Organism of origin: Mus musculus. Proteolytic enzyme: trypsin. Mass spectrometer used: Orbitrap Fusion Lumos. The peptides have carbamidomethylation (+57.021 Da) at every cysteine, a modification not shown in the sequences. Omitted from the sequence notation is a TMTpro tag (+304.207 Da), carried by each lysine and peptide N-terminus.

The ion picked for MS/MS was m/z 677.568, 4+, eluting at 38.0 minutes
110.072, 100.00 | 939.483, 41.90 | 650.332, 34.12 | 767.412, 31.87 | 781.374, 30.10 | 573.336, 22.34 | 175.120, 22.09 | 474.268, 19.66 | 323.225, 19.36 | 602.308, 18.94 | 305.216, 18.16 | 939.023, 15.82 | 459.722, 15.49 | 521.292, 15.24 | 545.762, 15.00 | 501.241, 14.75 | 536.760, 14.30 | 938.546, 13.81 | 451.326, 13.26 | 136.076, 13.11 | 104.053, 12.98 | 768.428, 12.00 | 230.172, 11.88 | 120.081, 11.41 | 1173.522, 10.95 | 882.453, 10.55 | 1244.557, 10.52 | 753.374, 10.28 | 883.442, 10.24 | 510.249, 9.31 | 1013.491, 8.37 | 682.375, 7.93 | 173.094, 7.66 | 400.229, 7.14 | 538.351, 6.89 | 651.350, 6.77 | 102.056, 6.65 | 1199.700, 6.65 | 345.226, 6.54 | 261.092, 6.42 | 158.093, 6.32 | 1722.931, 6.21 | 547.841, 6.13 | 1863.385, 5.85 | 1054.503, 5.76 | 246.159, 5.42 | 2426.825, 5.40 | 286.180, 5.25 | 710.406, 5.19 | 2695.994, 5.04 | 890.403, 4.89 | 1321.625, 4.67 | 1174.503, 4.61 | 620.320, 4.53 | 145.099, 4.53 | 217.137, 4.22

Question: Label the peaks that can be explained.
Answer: 102.056 is immonium E, 104.053 is immonium M, 110.072 is immonium H, 145.099 is int. TA-CO, 158.093 is y1-NH3, 173.094 is int. TA, 175.120 is y1, 246.159 is y2, 261.092 is int. EM, 286.180 is int. TAL, 305.216 is cleaved tag, 345.226 is y3, 459.722 is b5++, 474.268 is y4, 501.241 is b6-H2O++, 510.249 is b6++, 521.292 is b2, 536.760 is b7-H2O++, 545.762 is b7++, 573.336 is y5, 602.308 is b8++, 650.332 is b3, 710.406 is y6, 767.412 is y7, 781.374 is b4, 882.453 is y8, 1013.491 is y9, 1173.522 is y10, 1244.557 is y11

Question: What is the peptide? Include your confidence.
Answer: TDEMHTALMEACMDGHVEVAR (99%)

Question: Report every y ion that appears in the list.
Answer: y1, y2, y3, y4, y5, y6, y7, y8, y9, y10 and y11.

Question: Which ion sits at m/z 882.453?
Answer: mz=882.453; ion=y8; description=the last 8 residues (DGHVEVAR), charge 1+

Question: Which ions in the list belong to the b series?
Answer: b2, b3, b4, b5, b6, b7 and b8.

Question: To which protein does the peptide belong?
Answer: Ankyrin repeat domain-containing protein 17 (Ankrd17, Q99NH0), residues 427 to 447; number of other genes with the same peptide: 2.